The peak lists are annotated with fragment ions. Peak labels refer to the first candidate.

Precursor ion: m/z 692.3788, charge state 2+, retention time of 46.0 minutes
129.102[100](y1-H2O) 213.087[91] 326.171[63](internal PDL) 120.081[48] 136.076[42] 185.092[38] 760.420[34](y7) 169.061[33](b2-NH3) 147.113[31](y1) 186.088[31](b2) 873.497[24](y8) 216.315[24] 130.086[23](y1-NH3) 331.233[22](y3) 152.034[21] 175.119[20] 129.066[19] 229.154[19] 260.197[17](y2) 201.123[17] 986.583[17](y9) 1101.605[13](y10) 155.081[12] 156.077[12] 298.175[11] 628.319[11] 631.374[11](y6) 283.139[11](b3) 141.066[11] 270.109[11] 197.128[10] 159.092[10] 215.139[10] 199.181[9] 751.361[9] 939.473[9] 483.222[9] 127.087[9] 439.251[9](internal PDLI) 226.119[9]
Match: GQPDLIENSVAIK [0.99]
Modifications: none
Formula: C60H102N16O21
Calculated monoisotopic mass: 1382.7405 Da
Backbone bonds with an ion: 9 of 12
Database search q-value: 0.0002
Order not shown by the fragments: G1-Q2, N8-V10

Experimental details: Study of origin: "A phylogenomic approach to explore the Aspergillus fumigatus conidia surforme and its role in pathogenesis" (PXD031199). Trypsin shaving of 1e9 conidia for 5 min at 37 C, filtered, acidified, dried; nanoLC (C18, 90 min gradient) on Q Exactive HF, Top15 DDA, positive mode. Sample details: material: conidial surface peptides (trypsin shaving); medium: potato dextrose agar. Cleavage enzyme: trypsin. Instrument = Q Exactive HF.